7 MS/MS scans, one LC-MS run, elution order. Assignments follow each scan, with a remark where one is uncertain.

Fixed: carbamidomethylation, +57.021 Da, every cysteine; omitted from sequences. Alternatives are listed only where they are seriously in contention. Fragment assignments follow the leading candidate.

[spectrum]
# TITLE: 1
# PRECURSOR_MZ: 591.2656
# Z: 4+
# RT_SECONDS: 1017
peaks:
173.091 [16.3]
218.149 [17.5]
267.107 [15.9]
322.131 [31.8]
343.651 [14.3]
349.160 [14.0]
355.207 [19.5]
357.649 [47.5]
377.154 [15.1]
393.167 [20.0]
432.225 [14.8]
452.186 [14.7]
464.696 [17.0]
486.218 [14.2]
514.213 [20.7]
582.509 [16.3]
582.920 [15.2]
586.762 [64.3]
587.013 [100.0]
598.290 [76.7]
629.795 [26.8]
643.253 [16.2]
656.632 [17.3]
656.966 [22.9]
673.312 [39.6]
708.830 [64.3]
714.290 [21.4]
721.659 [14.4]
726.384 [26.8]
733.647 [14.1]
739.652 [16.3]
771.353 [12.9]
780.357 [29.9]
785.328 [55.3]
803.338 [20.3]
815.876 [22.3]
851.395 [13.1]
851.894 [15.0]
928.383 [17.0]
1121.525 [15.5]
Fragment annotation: 173.09 (a2), 218.15 (y2), 267.11 (int(HE)), 322.13 (b6-H2O++), 355.21 (y3), 357.65 (b7-H2O++), 377.15 (b4-H2O), 393.17 (b8-H2O++), 432.23 (y8++), 464.70 (b9-H2O++), 514.21 (b5-H2O), 586.76 (prec-H2O++++), 587.01 (prec-NH3++++), 598.29 (y6), 629.80 (y11++), 643.25 (b6-H2O), 656.63 (y18+++), 656.97 (y18+++ M+1), 673.31 (y12++), 708.83 (y13++), 714.29 (b7-H2O), 726.38 (y7), 771.35 (y14-H2O++), 780.36 (y14++), 785.33 (b8-H2O), 803.34 (b8), 815.88 (y15++), 851.40 (y16++), 851.89 (y16++ M+1), 928.38 (b9-H2O), 1121.53 (y10)
Peptide call: EAGHHEAAE[Methyl]ASHEEHKGGEHAK (confidence 0.90)
Mass error: -6.3 ppm

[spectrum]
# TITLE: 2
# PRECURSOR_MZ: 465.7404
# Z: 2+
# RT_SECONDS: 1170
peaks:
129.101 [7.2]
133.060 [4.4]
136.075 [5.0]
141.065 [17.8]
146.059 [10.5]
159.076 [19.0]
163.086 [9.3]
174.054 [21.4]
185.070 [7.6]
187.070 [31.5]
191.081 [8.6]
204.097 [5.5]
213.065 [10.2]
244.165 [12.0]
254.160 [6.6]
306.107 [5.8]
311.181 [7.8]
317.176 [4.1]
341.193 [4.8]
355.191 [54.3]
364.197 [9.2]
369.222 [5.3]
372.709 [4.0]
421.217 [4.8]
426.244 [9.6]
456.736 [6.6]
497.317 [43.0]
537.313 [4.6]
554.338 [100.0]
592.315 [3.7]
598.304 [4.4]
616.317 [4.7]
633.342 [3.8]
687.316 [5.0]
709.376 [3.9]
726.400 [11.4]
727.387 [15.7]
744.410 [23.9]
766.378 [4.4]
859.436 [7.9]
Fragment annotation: 129.10 (y1-H2O), 159.08 (a2), 187.07 (b2), 244.17 (y2), 254.16 (int(PR)), 306.11 (int(DW[Trp->Kynurenin])), 311.18 (int(GPR)), 364.20 (y6-NH3++), 372.71 (y6++), 421.22 (y7-H2O++), 456.74 (prec-H2O++), 497.32 (y4), 537.31 (y5-NH3), 554.34 (y5), 687.32 (b6), 727.39 (y6-NH3), 744.41 (y6), 859.44 (y7)
Peptide call: ADW[Trp->Kynurenin]GPRPK (confidence 0.90)
Mass error: -6.1 ppm

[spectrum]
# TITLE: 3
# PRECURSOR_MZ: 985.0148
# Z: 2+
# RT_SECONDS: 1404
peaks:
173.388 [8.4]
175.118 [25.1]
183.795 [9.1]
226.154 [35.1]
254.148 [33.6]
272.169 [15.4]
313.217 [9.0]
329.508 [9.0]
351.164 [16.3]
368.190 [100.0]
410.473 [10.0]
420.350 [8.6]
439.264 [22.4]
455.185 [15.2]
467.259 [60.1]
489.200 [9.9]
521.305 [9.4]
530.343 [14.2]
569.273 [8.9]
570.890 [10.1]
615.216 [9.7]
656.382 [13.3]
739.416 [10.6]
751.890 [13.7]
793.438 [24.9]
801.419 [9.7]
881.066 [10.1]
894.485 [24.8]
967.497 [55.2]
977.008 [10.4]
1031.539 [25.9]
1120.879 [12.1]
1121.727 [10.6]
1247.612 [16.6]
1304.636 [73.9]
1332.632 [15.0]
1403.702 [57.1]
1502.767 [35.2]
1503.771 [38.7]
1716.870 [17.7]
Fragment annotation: 175.12 (y1), 226.15 (a2), 254.15 (b2), 272.17 (y2), 351.16 (b3-NH3), 368.19 (b3), 439.26 (a4), 455.19 (int(SEHT)), 467.26 (b4), 656.38 (y6), 751.89 (y14++), 793.44 (y7), 801.42 (y15++), 894.49 (y8), 1031.54 (y9), 1247.61 (y11), 1304.64 (y12), 1403.70 (y13), 1502.77 (y14), 1503.77 (y14 M+1)
Peptide call: [Delta:H(2)C(2)]-NLNVVVGSEHTHGAQKPR (confidence 0.80) / anything else (confidence 0.20)

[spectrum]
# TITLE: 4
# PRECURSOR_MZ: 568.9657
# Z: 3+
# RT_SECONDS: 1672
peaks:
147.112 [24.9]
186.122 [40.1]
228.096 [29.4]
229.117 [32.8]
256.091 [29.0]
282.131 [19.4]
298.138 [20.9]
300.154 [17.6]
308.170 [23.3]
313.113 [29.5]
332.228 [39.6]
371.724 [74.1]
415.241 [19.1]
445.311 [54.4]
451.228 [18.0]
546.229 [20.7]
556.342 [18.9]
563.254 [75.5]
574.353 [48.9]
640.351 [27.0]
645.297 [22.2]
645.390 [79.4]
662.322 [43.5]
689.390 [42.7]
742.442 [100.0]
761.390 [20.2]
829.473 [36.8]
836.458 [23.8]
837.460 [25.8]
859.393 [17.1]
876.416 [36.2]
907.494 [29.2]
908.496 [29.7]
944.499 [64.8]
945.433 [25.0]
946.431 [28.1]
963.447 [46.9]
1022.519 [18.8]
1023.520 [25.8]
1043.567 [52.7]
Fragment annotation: 147.11 (y1), 186.12 (int(GK)), 228.10 (a2), 256.09 (b2), 282.13 (b5++), 298.14 (int(PAE)), 300.15 (int(EIG)), 308.17 (int(GIH)), 313.11 (b3), 332.23 (y3), 371.72 (y7++), 415.24 (y8++), 445.31 (y4), 451.23 (int(HVVD)), 546.23 (b5-NH3), 556.34 (y5-H2O), 563.25 (b5), 574.35 (y5), 640.35 (y12++), 645.30 (b6-NH3), 645.39 (y6), 662.32 (b6), 742.44 (y7), 761.39 (b7), 829.47 (y8), 859.39 (b8-NH3), 876.42 (b8), 944.50 (y9), 945.43 (b9-H2O), 946.43 (b9-H2O M+1), 963.45 (b9), 1043.57 (y10)
Peptide call: [Delta:H(2)C(2)]-DNGIHVVDSPAEIGKK (confidence 0.80) / anything else (confidence 0.20)

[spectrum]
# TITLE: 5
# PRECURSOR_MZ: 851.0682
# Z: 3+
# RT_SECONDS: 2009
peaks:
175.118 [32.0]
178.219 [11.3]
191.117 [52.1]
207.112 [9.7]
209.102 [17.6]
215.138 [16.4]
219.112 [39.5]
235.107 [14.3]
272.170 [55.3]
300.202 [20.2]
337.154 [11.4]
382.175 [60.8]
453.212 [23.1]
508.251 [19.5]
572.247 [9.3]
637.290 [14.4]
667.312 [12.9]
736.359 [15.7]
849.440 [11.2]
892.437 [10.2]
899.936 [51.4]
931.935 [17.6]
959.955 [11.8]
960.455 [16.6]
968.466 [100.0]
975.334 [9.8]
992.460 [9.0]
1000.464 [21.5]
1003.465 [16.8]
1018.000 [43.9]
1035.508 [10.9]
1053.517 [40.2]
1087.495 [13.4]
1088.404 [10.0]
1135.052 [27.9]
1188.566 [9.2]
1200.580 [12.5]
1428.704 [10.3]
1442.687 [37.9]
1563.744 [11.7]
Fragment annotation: 175.12 (y1), 191.12 (a2), 219.11 (b2), 382.18 (b3), 453.21 (b4), 572.25 (y4), 931.94 (y15++), 1000.46 (y16++)
Peptide call: AFYAVHAERPFYGELVEFM[Dioxidation]SR (confidence 0.35) / anything else (confidence 0.65)

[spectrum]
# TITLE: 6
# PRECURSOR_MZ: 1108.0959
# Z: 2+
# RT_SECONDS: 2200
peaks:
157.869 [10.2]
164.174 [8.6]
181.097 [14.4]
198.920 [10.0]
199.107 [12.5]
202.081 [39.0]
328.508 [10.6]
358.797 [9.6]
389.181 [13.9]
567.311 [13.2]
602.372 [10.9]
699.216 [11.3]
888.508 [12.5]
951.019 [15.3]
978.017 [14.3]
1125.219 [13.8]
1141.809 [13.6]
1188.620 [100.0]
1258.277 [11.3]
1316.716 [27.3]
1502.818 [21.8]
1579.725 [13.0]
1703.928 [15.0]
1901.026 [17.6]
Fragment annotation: 181.10 (int(PT-H2O)), 199.11 (int(PT)), 202.08 (b2), 951.02 (y17++), 1188.62 (y10), 1316.72 (y11), 1502.82 (y13), 1901.03 (y17)
Peptide call: SNIPTISSVKPYTPLE[Methyl]LEGR (confidence 0.20) / SNIPTISSVKPYTPLELE[Methyl]GR (confidence 0.20) / anything else (confidence 0.60)

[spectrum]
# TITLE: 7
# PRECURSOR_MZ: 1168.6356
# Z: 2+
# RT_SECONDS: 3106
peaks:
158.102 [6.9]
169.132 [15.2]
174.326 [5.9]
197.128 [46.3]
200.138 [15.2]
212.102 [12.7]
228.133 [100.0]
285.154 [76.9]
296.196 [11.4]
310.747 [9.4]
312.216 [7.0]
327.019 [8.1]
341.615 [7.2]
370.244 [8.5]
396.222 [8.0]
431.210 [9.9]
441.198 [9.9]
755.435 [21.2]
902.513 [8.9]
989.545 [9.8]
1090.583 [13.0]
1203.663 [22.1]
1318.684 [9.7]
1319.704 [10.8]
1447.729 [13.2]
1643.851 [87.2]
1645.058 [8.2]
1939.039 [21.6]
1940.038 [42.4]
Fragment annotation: 169.13 (int(PV-CO)), 197.13 (int(PV)), 200.14 (a2), 228.13 (b2), 285.15 (b3), 296.20 (int(PVV)), 441.20 (int(PVED)), 755.44 (y7), 902.51 (y8), 989.55 (y9), 1090.58 (y10), 1203.66 (y11), 1318.68 (y12), 1447.73 (y13), 1643.85 (y15), 1939.04 (y18), 1940.04 (y18 M+1)
Peptide call: NLGIPVVPVEDITSFPE[Methyl]ILGGR (confidence 0.80) / anything else (confidence 0.20)

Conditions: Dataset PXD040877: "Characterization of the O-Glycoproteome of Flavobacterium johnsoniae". The biological material was derived from Flavobacterium johnsoniae UW101. Sample details: strain: UW101; material: soluble fraction; extract: SDS-PAGE gel bands, trypsin digest. The digest was prepared with trypsin. Analysis was carried out on Orbitrap Fusion Lumos.